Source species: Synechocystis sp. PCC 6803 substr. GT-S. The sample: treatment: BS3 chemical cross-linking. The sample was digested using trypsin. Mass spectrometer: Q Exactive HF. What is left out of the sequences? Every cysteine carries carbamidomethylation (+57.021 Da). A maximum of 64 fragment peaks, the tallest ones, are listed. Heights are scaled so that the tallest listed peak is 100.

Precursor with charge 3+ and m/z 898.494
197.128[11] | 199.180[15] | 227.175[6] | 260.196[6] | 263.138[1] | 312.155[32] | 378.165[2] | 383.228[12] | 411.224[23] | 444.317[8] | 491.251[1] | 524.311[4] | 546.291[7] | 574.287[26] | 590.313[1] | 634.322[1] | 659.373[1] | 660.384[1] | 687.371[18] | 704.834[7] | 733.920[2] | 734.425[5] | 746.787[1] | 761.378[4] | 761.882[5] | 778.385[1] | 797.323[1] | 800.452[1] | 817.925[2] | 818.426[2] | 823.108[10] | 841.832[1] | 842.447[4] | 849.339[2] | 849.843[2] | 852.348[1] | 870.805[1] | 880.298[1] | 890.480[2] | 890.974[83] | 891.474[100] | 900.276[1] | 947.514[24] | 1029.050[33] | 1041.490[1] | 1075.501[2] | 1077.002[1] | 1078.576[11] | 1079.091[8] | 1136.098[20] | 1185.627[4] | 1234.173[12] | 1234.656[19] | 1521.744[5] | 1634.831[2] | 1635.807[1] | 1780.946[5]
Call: LIPVDVYIPGCPPRPEAIFDAIIK
Assignment confidence: highly likely, 90%
Other candidates: none close
PTMs: only the fixed ones
Calculated mass: 2692.4662 Da
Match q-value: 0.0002
Precursor neutral mass: 2692.460 Da
Explained peaks: PV internal = 197.13; a2 = 199.18; b2 = 227.18; y2 = 260.20; VY internal = 263.14; PVD internal = 312.16; DVY internal = 378.17; PVDV internal = 411.22; y4 = 444.32; DVYI internal = 491.25; PVDVY internal = 574.29; PVDVYI internal = 687.37; y13 2+ = 733.92; b7 = 800.45; y22 3+ = 823.11; y15 2+ = 842.45; y16 2+ = 890.97; y16 2+ isotope = 891.47; y17 2+ = 947.51; y18 2+ = 1029.05; y19 2+ = 1078.58; y20 2+ = 1136.10; y21 2+ = 1185.63; y16 = 1780.95